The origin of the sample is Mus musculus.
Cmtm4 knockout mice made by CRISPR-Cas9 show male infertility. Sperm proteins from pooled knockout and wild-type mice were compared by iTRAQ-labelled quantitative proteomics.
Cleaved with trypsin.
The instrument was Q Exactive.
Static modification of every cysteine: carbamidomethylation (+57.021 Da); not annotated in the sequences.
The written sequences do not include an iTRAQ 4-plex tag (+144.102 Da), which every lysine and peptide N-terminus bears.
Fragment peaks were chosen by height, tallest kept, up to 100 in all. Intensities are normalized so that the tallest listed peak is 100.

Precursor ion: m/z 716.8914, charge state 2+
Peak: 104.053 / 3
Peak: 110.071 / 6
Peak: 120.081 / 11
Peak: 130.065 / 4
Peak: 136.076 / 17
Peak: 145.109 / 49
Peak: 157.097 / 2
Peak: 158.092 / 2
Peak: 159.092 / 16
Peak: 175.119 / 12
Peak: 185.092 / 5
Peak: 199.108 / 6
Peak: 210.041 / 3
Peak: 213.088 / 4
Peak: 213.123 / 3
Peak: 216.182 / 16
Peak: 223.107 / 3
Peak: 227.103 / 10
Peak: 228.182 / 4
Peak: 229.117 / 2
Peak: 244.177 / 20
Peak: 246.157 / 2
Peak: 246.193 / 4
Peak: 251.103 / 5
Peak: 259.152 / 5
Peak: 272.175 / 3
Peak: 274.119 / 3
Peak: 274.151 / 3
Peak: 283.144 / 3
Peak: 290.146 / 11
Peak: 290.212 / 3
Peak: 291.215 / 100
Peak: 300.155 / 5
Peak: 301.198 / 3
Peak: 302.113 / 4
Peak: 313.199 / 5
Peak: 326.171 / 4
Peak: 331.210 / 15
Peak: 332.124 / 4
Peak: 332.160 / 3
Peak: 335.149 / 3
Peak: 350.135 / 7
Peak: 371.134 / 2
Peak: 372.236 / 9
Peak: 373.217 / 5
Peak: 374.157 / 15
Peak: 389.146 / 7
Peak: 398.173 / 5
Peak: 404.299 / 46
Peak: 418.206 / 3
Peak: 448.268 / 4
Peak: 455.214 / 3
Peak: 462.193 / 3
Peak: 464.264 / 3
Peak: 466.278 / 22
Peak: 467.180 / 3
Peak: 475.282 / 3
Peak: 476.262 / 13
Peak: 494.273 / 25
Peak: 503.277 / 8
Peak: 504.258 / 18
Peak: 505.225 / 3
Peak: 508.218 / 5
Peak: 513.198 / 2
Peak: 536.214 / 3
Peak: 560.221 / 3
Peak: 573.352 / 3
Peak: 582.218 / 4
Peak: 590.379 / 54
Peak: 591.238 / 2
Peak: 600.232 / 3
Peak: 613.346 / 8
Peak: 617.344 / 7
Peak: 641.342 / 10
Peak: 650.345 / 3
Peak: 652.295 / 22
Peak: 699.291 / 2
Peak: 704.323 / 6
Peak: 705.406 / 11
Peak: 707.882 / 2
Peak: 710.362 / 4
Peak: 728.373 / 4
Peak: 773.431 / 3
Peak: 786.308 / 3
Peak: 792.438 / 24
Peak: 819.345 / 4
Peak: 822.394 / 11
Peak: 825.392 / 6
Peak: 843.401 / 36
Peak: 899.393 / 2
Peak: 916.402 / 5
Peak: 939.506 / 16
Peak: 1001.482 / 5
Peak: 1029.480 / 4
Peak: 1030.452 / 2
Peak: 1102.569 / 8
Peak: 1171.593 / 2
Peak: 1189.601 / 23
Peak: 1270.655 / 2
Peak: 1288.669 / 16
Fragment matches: {"y(1)": 291.215, "y(2)": 404.299, "y(3)": 590.379, "y(4)": 705.406, "y(5)": 792.438, "y(6)": 939.506, "y(7)": 1102.569, "y(8)": 1189.601, "b(1)": 244.177, "b(2)": 331.210, "b(3)": 494.273, "b(4)": 641.342, "b(5)": 728.373, "b(6)": 843.401, "b(7)": 1029.480, "y(3)-NH3": 573.352, "y(8)-H2O": 1171.593, "b(2)-H2O": 313.199, "b(3)-H2O": 476.262, "b(5)-H2O": 710.362, "b(6)-H2O": 825.392, "a(1)": 216.182, "a(3)": 466.278, "a(4)": 613.346, "a(7)": 1001.482, "precursor-H2O 2+": 707.882, "int(SY-CO)": 223.107, "int(SY)": 251.103, "int(DW-CO)": 274.119, "int(DW)": 302.113, "int(FSD-H2O)": 332.124, "int(FSD)": 350.135, "int(SDW-H2O)": 371.134, "int(SDW)": 389.146, "int(SYF)": 398.173, "int(YFSD)": 513.198, "int(FSDW)": 536.214, "Imm-F": 120.081, "Imm-Y": 136.076, "Imm-W": 159.092, "intact tag": 145.109}
Assignment: VSYFSDWIK
Match probability: 0.99
Modified residues: only the fixed ones; Error: +2.8 ppm; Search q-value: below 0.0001; Observed mass: 1431.768 Da